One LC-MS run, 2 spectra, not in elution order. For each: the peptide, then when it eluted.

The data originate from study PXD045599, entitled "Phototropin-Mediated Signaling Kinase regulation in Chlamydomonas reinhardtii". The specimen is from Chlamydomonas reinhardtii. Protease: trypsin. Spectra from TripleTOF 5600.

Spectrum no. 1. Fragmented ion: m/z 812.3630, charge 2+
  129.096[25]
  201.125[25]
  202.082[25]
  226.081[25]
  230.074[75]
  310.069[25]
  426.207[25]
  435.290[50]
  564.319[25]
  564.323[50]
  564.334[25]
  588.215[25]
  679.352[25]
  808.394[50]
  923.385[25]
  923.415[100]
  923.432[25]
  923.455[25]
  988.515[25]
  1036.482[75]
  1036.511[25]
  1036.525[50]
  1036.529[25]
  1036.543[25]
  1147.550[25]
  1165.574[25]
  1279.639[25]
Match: NDDNEIDEDEFIR
Certainty: 90%
Peak assignments: 202.082 [a2] | 230.074 [b2] | 564.319 [y4] | 679.352 [y5] | 808.394 [y6] | 923.415 [y7] | 1036.482 [y8] | 1147.550 [y9-H2O]
RT: 63.9 min

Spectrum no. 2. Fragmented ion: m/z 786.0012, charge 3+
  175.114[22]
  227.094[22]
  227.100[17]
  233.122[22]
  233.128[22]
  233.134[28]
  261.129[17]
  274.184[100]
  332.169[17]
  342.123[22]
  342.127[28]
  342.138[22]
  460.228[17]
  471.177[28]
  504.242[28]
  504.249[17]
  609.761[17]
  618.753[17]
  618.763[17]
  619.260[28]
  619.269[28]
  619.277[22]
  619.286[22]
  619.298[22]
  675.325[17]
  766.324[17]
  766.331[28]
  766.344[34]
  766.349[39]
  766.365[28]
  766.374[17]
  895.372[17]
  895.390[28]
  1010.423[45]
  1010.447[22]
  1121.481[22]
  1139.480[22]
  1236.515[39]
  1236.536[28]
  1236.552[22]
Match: M[Oxidation]IAQNTSQDDPEDEFDDDVR
Certainty: 99%
Peak assignments: 233.134 [a2] | 261.129 [b2] | 274.184 [y2] | 332.169 [b3] | 460.228 [b4] | 471.177 [int PEDE] | 504.242 [y4] | 609.761 [y10-H2O^2] | 618.753 [y10^2] | 619.269 [y5] | 675.325 [b6] | 766.331 [y6] | 895.372 [y7] | 1010.423 [y8] | 1236.515 [y10]
RT: 59.6 min